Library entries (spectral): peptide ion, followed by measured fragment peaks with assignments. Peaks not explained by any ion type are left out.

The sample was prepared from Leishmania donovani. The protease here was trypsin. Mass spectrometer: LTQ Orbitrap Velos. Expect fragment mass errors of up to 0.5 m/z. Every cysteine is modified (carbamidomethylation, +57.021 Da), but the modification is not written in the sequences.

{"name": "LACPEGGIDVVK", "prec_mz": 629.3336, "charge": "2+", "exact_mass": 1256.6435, "moz": [913.47,345.19,537.31,1012.61,543.25,1073.51,246.20,571.30,687.40,885.41,317.17,460.33], "I": [100,27,13,12,9,6,5,5,5,4,4,4], "assignment": ["y9","b3 or y3","y10(2+)","b10","a5","y10","y2","b5","y7","a9","a3","y4"]}
Confidence: very high, 99%

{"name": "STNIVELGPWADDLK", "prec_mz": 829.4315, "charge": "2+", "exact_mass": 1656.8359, "moz": [901.35,844.45,1143.43,1014.45,739.34,757.37,726.37,1242.56,796.47,626.30,902.47,644.27,490.24,669.34,515.28,416.21,1511.67,1168.66,1144.57,388.13,398.23,997.49,1125.57,561.21], "I": [100,38,35,24,24,22,21,19,16,13,13,10,8,8,7,7,6,6,5,5,5,5,4,4], "assignment": ["y8","y7","y10","y9","b7-18","b7","y13-18(2+)","y11","b8-18","b6-18","y8 isotope","b6","y4","y12-18(2+)","b5","b4","b14","b11","y10 isotope","a4","b4-18","y9-17","y10-18","y5"]}
Confidence: very high, 99%

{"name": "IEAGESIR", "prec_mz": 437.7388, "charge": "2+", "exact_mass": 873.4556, "moz": [632.31,243.08,215.03,561.34,761.41,314.19,375.22,504.32,743.31,175.12,288.13], "I": [100,41,29,16,7,7,5,3,3,2,2], "assignment": ["y6","b2","a2","y5","y7","b3","y3","y4","y7-18","y1","y2"]}
Confidence: very high, 99%

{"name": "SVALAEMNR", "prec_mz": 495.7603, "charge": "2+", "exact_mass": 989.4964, "moz": [620.26,733.31,442.25,804.41,571.29,549.23,258.05,186.99,157.02,420.17,158.98,371.23,424.26,289.05,353.21,702.34,240.05,715.36,553.23], "I": [100,99,92,83,78,58,55,47,45,39,33,28,27,23,12,12,9,8,7], "assignment": ["y5","y6","b5","y7","b6","y4","b3","b2","y1-18","y3","a2","b4","b5-18","y2","b4-18","b7","b3-18","y6-18","b6-18"]}
Confidence: very high, 99%